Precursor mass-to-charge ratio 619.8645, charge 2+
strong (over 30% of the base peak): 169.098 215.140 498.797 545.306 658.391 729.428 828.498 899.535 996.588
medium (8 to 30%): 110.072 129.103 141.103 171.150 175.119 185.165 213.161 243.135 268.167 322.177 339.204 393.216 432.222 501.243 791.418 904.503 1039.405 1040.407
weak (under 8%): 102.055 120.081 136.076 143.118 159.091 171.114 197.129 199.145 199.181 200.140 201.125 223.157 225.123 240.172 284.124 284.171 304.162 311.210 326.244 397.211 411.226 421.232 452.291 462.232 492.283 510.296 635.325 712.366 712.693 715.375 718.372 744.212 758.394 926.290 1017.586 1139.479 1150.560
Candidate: ELPAVAILQER
Confidence: 99%
Alternatives: n/a
Modifications: none
Calculated mass: 1237.7030 Da
Precursor error: +9.2 ppm
Backbone bonds with an ion: 9 of 10
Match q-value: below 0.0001
Residues whose order the peaks leave open: E1-L2
Interpreted peaks: 102.055 is a1 | 141.103 is internal PA-28 | 143.118 is internal AV-28 | 169.098 is internal PA | 171.114 is internal AV | 175.119 is y1 | 215.140 is a2 | 225.123 is b2-18 | 243.135 is b2 | 268.167 is internal PAV | 304.162 is y2 | 322.177 is b3-18 | 339.204 is internal PAVA | 393.216 is b4-18 | 411.226 is b4 | 432.222 is y3 | 452.291 is internal PAVAI | 492.283 is b5-18 | 498.797 is y9^2 | 510.296 is b5 | 545.306 is y4 | 658.391 is y5 | 729.428 is y6 | 828.498 is y7 | 899.535 is y8 | 996.588 is y9

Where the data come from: Organisms in this study: Nitratidesulfovibrio vulgaris str. Hildenborough and Methanococcus maripaludis S2. Recorded for this sample: material: whole cells; medium: CCMA medium, anaerobic, 37 °C; time: stationary phase. Digestion of the proteins employed trypsin. MS2 spectra: HCD, acquired on Orbitrap Exploris 480.